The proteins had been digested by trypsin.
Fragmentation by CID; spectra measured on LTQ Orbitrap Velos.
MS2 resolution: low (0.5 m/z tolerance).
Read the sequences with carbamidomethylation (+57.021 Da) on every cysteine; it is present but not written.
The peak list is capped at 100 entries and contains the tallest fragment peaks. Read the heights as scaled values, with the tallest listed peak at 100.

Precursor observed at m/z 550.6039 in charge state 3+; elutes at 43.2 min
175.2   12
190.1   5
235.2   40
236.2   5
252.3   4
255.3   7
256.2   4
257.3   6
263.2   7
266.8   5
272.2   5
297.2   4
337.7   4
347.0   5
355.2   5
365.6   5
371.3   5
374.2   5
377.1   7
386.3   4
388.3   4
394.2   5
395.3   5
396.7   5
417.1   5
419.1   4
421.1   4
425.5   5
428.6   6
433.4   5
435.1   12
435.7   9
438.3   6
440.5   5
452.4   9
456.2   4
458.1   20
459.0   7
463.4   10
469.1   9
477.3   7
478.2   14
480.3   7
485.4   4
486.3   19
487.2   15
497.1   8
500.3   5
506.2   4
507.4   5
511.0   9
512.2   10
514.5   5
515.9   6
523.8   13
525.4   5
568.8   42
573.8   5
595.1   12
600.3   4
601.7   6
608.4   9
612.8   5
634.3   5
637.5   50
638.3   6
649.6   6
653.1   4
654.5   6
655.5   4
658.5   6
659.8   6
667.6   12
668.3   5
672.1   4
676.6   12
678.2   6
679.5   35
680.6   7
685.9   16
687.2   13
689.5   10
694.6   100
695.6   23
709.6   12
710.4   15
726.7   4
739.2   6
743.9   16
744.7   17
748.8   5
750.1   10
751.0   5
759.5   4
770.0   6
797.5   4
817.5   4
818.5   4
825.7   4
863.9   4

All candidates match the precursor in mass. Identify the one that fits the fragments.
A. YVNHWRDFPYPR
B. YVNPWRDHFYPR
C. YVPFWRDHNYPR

Answer: A
The b and y ion matches total 17 for A, 10 for B and 11 for C.

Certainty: 99%
Peaks accounted for: 175.2 is y1; 272.2 is y2; 679.5 is y5; 568.8 is y8²⁺; 637.5 is y9²⁺; 694.6 is y10²⁺; 463.4 is y10³⁺; 743.9 is y11²⁺; 263.2 is b2; 608.4 is b9²⁺; 235.2 is a2; 486.3 is b7²⁺ or a4; 680.6 is y5 13C